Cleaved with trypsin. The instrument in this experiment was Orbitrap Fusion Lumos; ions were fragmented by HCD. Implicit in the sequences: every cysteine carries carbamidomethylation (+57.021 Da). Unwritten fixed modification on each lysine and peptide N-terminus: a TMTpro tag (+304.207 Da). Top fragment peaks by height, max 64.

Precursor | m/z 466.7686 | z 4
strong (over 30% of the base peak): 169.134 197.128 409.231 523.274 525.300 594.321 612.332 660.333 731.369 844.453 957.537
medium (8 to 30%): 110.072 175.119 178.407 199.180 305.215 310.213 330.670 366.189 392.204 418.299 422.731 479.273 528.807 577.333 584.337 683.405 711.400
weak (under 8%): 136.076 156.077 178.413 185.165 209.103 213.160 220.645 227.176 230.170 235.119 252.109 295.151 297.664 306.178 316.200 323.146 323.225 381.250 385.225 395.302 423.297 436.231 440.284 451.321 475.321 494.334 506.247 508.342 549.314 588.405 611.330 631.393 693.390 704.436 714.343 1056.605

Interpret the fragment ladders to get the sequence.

The precursor, m/z 466.7686 with charge state 4+, has neutral mass 1863.045 Da.

Reading from the C-terminal end, the y series starts at water plus a proton (19.018):
y1 175.119: +156.101 = R
y3 409.231: +234.112 = a gap that may be A + Y, or F + S, or H + P (this step gives no order)
y4 523.274: +114.043 = N
y5 660.333: +137.059 = H
y6 731.369: +71.036 = A
y7 844.453: +113.084 = L/I
y8 957.537: +113.084 = L/I
y9 1056.605: +99.068 = V
Subtract the last y ion from the whole peptide (MH+): 807.45 = residues not identified by this step

b series, N-terminal residue first, counted from a proton (1.007):
b2 525.300: +524.293 = a gap that may be G + Y, after taking off the terminal +304.21 (this step gives no order)
b3 612.332: +87.032 = S
b4 711.400: +99.068 = V

The complement of y 1056.605 lies 97.05 from b 711.400: P

From these steps alone: [gap 524.293]SVPVLLAHN[gap 234.112]R. Any L could be I.

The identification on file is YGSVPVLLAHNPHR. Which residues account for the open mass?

524.293: [TMTpro]-YG, 524.292 by calculation
234.112: PH, 234.112 by calculation
Total: 1863.044 Da calculated, 1863.045 Da from the precursor.

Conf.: high
Ions assigned: immonium H (110.07) | immonium Y (136.08) | internal-VP-CO (169.13) | y1 (175.12) | internal-VL-CO (185.17) | internal-VP (197.13) | internal-LL-CO (199.18) | internal-AH (209.10) | internal-VL (213.16) | internal-LL (227.18) | internal-PH (235.12) | internal-HN (252.11) | y2-NH3 (295.15) | intact tag (305.22) | internal-PVL (310.21) | internal-AHN (323.15) | y5++ (330.67) | y6++ (366.19) | y10+++ (385.23) | y3-NH3 (392.20) | y3 (409.23) | y7++ (422.73) | internal-PVLL (423.30) | internal-LAHN (436.23) | a1 (440.28) | y8++ (479.27) | internal-PVLLA (494.33) | y4-NH3 (506.25) | y4 (523.27) | b2 (525.30) | y9++ (528.81) | y10++ (577.33) | a3 (584.34) | b3-H2O (594.32) | b3 (612.33) | internal-PVLLAH (631.39) | y5 (660.33) | a4 (683.41) | b4-H2O (693.39) | b4 (711.40) | y6-NH3 (714.34) | y6 (731.37) | y7 (844.45) | y8 (957.54) | y9 (1056.61)